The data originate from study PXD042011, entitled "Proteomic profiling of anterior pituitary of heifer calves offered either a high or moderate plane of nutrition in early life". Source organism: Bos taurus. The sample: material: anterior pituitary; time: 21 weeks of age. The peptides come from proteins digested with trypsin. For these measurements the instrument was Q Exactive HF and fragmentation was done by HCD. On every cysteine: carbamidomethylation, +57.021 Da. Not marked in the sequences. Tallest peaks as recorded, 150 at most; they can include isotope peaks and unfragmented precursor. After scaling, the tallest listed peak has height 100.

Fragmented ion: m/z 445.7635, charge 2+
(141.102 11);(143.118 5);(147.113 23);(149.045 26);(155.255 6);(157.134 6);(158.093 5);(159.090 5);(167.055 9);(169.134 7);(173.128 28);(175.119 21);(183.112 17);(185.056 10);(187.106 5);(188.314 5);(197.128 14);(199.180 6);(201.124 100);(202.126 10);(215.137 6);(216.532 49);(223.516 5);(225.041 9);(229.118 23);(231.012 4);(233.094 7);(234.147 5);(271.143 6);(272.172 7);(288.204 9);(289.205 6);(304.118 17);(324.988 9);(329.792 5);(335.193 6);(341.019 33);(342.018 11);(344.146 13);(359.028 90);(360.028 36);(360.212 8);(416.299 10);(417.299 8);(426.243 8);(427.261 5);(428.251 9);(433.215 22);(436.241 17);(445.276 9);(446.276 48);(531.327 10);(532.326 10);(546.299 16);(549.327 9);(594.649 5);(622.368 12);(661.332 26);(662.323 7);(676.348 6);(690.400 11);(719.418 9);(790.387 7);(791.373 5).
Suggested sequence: EVLLTTSK - very high
PTMs: none; Molecular formula: C39H71N9O14; Monoisotopic mass: 889.5120 Da; Mass error: +0.4 ppm; Intensity explained: 20%; Source protein: Diacylglycerol kinase (DGKZ, A0AAA9SCA8); Order not fixed by the main ion series: E1-V2
Ion assignments: y(1) +K = 147.113, y(2) +S = 234.147, y(3) +T = 335.193, y(4) +T = 436.241, y(5) +L = 549.327, b(2) +EV = 229.118, a(2) = 201.124, a(2) 13C = 202.126